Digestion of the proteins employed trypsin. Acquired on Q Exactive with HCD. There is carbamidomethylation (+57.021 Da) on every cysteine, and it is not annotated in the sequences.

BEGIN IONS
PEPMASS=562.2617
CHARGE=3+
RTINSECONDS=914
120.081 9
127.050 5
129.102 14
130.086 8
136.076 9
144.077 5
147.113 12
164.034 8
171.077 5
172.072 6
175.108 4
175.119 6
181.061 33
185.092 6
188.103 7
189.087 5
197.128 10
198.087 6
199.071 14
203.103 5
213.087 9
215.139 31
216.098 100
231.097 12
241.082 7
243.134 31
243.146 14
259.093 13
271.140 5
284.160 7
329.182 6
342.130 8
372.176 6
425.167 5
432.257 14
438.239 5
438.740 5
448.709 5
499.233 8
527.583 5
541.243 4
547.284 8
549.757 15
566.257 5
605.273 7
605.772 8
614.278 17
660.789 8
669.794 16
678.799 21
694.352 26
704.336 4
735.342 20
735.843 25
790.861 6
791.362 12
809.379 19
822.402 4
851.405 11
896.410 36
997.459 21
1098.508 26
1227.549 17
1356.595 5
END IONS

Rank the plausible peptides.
{"SQIEETTSDFDREK": "confident, 99%"}

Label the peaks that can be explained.
* 147.113 = y1
* 432.257 = y3
* 547.284 = y4
* 694.352 = y5
* 809.379 = y6
* 896.410 = y7
* 448.709 = y7^2
* 997.459 = y8
* 499.233 = y8^2
* 1098.508 = y9
* 549.757 = y9^2
* 1227.549 = y10
* 614.278 = y10^2
* 1356.595 = y11
* 678.799 = y11^2
* 735.342 = y12^2
* 216.098 = b2
* 329.182 = b3
* 129.102 = y1-18
* 130.086 = y1-17
* 791.362 = y6-18
* 541.243 = y9-17^2
* 605.273 = y10-18^2
* 669.794 = y11-18^2
* 790.861 = y13-17^2
* 198.087 = b2-18
* 199.071 = b2-17
* 188.103 = a2
* 171.077 = TS-18 internal
* 175.108 = TT-28 internal
* 185.092 = TT-18 internal
* 189.087 = TS internal
* 203.103 = TT internal
* 213.087 = ET-18 internal
* 215.139 = IE-28 internal
* 231.097 = ET internal
* 241.082 = EE-18 internal
* 243.134 = IE internal
* 259.093 = EE internal
* 372.176 = IEE internal
* 120.081 = imm(F)
* 605.772 = y10-18^2 iso1
* 735.843 = y12^2 iso1